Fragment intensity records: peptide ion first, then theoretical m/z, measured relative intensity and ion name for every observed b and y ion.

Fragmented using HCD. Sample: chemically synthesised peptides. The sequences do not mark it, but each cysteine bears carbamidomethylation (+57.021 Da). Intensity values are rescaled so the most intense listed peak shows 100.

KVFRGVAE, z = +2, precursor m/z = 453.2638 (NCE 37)
m_z=148.06 intensity=25 id=y1
m_z=219.10 intensity=12 id=y2
m_z=228.17 intensity=2 id=b2
m_z=344.22 intensity=2 id=b6++
m_z=531.29 intensity=10 id=y5
m_z=588.36 intensity=4 id=b5
m_z=678.36 intensity=89 id=y6
m_z=687.43 intensity=7 id=b6
m_z=758.47 intensity=5 id=b7
m_z=777.43 intensity=100 id=y7

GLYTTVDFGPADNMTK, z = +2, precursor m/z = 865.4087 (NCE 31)
m_z=147.11 intensity=5 id=y1
m_z=171.11 intensity=8 id=b2
m_z=248.16 intensity=12 id=y2
m_z=334.18 intensity=20 id=b3
m_z=379.20 intensity=7 id=y3
m_z=435.22 intensity=15 id=b4
m_z=493.24 intensity=32 id=y4
m_z=536.27 intensity=3 id=b5
m_z=608.27 intensity=19 id=y5
m_z=776.36 intensity=53 id=y7
m_z=833.38 intensity=100 id=y8
m_z=980.45 intensity=66 id=y9
m_z=1095.48 intensity=97 id=y10
m_z=1194.55 intensity=48 id=y11
m_z=1295.59 intensity=31 id=y12
m_z=1396.64 intensity=18 id=y13

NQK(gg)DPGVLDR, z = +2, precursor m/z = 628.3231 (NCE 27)
m_z=175.12 intensity=10 id=y1
m_z=243.11 intensity=18 id=b2
m_z=290.15 intensity=6 id=y2
m_z=403.23 intensity=15 id=y3
m_z=485.25 intensity=22 id=b3
m_z=507.27 intensity=7 id=y8++
m_z=571.30 intensity=20 id=y9++
m_z=600.27 intensity=39 id=b4
m_z=656.37 intensity=100 id=y6
m_z=771.40 intensity=40 id=y7
m_z=853.42 intensity=6 id=b7
m_z=1013.54 intensity=31 id=y8

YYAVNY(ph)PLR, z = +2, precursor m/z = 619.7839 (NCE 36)
m_z=175.12 intensity=18 id=y1
m_z=288.20 intensity=2 id=y2
m_z=327.13 intensity=44 id=b2
m_z=371.67 intensity=2 id=y5++
m_z=385.26 intensity=21 id=y3
m_z=398.17 intensity=15 id=b3
m_z=421.20 intensity=2 id=y6++
m_z=628.29 intensity=14 id=y4
m_z=742.33 intensity=61 id=y5
m_z=841.40 intensity=48 id=y6
m_z=912.43 intensity=100 id=y7
m_z=1075.50 intensity=12 id=y8

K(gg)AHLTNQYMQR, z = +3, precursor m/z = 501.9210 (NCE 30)
m_z=175.12 intensity=16 id=y1
m_z=217.61 intensity=4 id=y3++
m_z=226.12 intensity=3 id=b3++
m_z=282.67 intensity=2 id=b4++
m_z=299.14 intensity=5 id=y4++
m_z=303.18 intensity=31 id=y2
m_z=314.18 intensity=2 id=b2
m_z=333.19 intensity=7 id=b5++
m_z=363.17 intensity=2 id=y5++
m_z=390.21 intensity=15 id=b6++
m_z=434.22 intensity=100 id=y3
m_z=451.24 intensity=14 id=b3
m_z=454.24 intensity=14 id=b7++
m_z=527.26 intensity=2 id=y8++
m_z=535.77 intensity=2 id=b8++
m_z=564.33 intensity=8 id=b4
m_z=595.79 intensity=11 id=y9++
m_z=597.28 intensity=89 id=y4
m_z=631.31 intensity=4 id=y10++
m_z=665.37 intensity=9 id=b5
m_z=725.34 intensity=19 id=y5
m_z=779.42 intensity=14 id=b6
m_z=839.38 intensity=13 id=y6
m_z=907.47 intensity=10 id=b7
m_z=940.43 intensity=10 id=y7
m_z=1053.51 intensity=5 id=y8
m_z=1070.54 intensity=1 id=b8

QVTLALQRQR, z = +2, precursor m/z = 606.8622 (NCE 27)
m_z=175.12 intensity=100 id=y1
m_z=228.13 intensity=62 id=b2
m_z=303.18 intensity=32 id=y2
m_z=329.18 intensity=32 id=b3
m_z=386.23 intensity=11 id=y6++
m_z=442.27 intensity=35 id=b4
m_z=442.77 intensity=12 id=y7++
m_z=459.28 intensity=13 id=y3
m_z=493.30 intensity=40 id=y8++
m_z=513.30 intensity=20 id=b5
m_z=542.83 intensity=18 id=y9++
m_z=587.34 intensity=12 id=y4
m_z=700.42 intensity=10 id=y5
m_z=754.45 intensity=84 id=b7
m_z=771.46 intensity=25 id=y6
m_z=910.55 intensity=22 id=b8
m_z=985.59 intensity=36 id=y8
m_z=1038.61 intensity=64 id=b9